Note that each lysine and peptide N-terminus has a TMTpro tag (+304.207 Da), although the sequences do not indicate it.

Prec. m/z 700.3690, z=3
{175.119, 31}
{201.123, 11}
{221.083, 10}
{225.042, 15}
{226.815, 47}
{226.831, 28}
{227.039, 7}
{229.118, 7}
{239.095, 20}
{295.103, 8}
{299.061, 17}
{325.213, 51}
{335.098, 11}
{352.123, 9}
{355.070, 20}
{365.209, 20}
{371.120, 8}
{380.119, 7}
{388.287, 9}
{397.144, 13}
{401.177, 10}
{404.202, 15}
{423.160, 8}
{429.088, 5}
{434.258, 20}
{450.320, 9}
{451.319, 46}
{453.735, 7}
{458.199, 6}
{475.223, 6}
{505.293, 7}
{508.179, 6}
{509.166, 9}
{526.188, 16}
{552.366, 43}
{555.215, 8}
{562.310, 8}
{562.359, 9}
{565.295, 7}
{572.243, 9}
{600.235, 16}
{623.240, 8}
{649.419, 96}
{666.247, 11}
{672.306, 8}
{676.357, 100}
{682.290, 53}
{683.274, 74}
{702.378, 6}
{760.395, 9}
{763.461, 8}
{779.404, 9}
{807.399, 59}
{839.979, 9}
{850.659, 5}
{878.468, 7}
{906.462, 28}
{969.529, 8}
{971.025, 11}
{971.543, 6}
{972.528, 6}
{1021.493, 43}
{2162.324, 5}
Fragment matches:
451.319  y1
552.366  y2
649.419  y3
325.213  y3++
763.461  y4
434.258  b1
505.293  b2
562.310  b3
676.357  b4
807.399  b5
906.462  b6
1021.493  b7
760.395  y11-H2O++
779.404  a5
878.468  a6
201.123  internal-DL-CO
229.118  internal-DL
Suggested sequence: EAGNMVDLDSNPTK
Confidence: high, 99%
PTMs: only the fixed ones
Molecular formula: C76[13C]14H149N19[15N]4O31S
Calculated monoisotopic mass: 2098.0862 Da
Backbone bonds with an ion: 11 of 13
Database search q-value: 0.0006

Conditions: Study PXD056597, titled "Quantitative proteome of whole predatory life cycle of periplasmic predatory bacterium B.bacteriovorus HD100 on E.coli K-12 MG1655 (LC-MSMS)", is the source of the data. Source organism: Bdellovibrio bacteriovorus HD100. Protease used: trypsin. Instrument: Orbitrap Fusion Lumos.